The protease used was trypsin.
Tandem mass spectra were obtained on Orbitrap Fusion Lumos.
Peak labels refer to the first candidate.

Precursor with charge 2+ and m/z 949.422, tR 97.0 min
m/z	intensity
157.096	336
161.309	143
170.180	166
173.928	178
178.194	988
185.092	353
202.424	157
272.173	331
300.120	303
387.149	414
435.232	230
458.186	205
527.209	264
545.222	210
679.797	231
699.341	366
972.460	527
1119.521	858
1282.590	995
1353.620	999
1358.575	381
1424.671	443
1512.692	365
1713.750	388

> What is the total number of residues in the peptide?
16 residues.

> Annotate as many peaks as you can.
272.173: y2 +PR, 435.232: y3 +Y, 699.341: y5 +YT, 972.460: y7 +C[+57.0215]I, 1119.521: y8 +F, 1282.590: y9 +Y, 1353.620: y10 +A, 1424.671: y11 +A, 1713.750: y14 +SDS, 185.092: b2 +SP, 387.149: b4 +SD, 545.222: b6 +SA, 527.209: b6-H2O, 157.096: a2, 300.120: internal PSD, 458.186: internal PSDSA

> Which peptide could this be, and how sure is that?
- SPSDSAAYFC[+57.0215]IYTYPR: confident, 99%

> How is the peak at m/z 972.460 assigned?
You are looking at y7 at m/z 972.460, which corresponds to the last 7 residues (CIYTYPR), charge 1+.

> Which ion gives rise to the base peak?
Ion y10 is the peak at m/z 1353.620: the last 10 residues (AYFCIYTYPR), charge 1+.